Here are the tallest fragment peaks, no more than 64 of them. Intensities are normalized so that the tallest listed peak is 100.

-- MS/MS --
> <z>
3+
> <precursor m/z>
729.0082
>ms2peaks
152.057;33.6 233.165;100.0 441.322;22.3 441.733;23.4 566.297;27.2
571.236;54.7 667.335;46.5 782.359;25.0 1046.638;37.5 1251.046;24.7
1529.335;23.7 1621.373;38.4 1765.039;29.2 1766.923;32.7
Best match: LFPSEEQIQEMADTYVER
Confidence in the match: 60%
Alternative assignments: another sequence or form 40%
Observed mass: 2184.003 Da
Annotated peaks: 566.297: y4; 667.335: y5 +T; 782.359: y6 +D; 233.165: a2; 571.236: int(PSEEQ)

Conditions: Taxonomy: Caenorhabditis elegans. The proteins had been digested by trypsin. The instrument in this experiment was Q Exactive. Peaks come from MaxQuant's processed lists, in which most multiply charged fragments are given as 1+.